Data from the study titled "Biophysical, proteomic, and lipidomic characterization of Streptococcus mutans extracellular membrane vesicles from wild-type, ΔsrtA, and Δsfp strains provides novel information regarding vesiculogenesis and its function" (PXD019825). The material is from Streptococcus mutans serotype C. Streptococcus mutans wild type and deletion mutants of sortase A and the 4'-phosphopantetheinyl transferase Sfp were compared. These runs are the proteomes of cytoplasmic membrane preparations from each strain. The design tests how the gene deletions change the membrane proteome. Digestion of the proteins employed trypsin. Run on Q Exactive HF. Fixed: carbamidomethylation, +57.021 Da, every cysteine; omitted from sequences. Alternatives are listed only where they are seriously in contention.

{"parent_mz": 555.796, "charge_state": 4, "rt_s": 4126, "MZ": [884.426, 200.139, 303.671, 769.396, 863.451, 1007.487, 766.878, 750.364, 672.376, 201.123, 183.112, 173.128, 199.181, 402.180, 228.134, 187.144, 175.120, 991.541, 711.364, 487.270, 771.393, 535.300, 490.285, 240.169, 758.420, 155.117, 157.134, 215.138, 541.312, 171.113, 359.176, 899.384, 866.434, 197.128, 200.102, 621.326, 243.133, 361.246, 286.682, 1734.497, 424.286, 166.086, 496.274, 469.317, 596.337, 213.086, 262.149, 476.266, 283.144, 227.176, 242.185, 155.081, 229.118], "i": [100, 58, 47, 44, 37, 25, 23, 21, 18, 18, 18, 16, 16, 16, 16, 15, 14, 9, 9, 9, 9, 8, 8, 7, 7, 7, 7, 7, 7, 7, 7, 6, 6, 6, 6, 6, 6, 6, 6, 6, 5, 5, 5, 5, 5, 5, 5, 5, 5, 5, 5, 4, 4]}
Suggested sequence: IKNMLAQDDSLKIEMETIK [confident]
Calculated monoisotopic mass: 2219.1541 Da
Matched intensity: 20%
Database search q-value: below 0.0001
Protein: Chromosomal replication initiator protein DnaA (dnaA, Q8DWN9)
Organism: Streptococcus mutans
Residues whose order the peaks leave open: I1-K2, N3-M4, L5-Q7, S10-L11, T17-K19
Marked peaks: b2 (242.19), y3 (361.25), b4 (487.27), y4 (490.29), y8++ (496.27), y10++ (596.34), y5 (621.33), y12++ (711.36), y6 (750.36), y13-NH3++ (766.88), y7 (863.45), y8 (991.54)